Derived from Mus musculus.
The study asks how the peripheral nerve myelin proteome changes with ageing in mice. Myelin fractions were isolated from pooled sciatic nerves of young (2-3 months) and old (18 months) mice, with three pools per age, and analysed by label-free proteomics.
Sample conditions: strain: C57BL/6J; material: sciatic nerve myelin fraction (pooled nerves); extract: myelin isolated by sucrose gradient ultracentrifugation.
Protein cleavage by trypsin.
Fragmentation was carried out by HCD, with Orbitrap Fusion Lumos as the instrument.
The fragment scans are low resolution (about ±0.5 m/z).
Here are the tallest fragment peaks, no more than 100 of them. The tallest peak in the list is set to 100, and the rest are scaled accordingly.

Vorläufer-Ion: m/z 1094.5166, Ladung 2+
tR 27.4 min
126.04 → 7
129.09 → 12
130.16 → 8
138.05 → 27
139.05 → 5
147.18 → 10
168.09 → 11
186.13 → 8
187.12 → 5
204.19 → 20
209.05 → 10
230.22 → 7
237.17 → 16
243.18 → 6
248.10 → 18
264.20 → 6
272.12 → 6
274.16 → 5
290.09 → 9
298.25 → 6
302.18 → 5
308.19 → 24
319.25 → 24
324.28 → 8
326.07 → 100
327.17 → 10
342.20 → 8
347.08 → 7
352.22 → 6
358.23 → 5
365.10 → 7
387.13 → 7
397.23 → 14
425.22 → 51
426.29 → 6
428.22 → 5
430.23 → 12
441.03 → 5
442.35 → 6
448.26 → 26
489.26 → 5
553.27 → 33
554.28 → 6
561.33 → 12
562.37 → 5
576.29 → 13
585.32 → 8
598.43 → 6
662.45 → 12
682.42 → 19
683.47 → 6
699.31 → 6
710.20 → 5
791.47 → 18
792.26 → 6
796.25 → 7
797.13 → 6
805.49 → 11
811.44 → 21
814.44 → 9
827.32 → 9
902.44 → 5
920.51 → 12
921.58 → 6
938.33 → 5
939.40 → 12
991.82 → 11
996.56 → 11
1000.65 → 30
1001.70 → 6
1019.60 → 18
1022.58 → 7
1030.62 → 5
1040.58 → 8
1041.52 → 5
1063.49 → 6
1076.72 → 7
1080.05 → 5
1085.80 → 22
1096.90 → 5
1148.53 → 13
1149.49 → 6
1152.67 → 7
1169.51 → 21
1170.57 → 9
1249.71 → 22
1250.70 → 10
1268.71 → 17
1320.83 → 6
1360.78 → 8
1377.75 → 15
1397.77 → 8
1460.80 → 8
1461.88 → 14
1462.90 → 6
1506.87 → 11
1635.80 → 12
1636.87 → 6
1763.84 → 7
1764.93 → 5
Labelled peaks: 147.18 = y1 | 248.10 = y2 | 319.25 = y3 | 448.26 = y4 | 561.33 = y5 | 662.45 = y6 | 791.47 = y7 | 920.51 = y8 | 1019.60 = y9 | 1148.53 = y10 | 1249.71 = y11 | 1377.75 = y12 | 1506.87 = y13 | 1635.80 = y14 | 1763.84 = y15 | 1000.65 = y17^2 | 326.07 = b3 | 425.22 = b4 | 553.27 = b5 | 682.42 = b6 | 811.44 = b7 | 939.40 = b8 | 1040.58 = b9 | 1169.51 = b10 | 1268.71 = b11 | 1397.77 = b12 | 814.44 = b14^2 | 129.09 = y1-H2O | 230.22 = y2-H2O | 302.18 = y3-NH3 | 430.23 = y4-H2O | 902.44 = y8-H2O | 1360.78 = y12-NH3 | 308.19 = b3-H2O | 1022.58 = b9-H2O | 1152.67 = b10-NH3 | 298.25 = a3 | 397.23 = a4 | 1085.80 = prec-H2O^2 | 426.29 = b4+i | 554.28 = b5+i | 562.37 = y5+i | 683.47 = b6+i | 1041.52 = b9+i | 1149.49 = y10+i | 1170.57 = b10+i | 1250.70 = y11+i | 1636.87 = y14+i | 1764.93 = y15+i
Leading candidate: TSHVQEEQTEVEETIEATK, probability 99%
Chemical formula: C90H146N24O39; Precursor mass error: +0.3 ppm; Bonds covered: 17 of 18; Organism: Mus musculus; Cleavage: one end was not made by the enzyme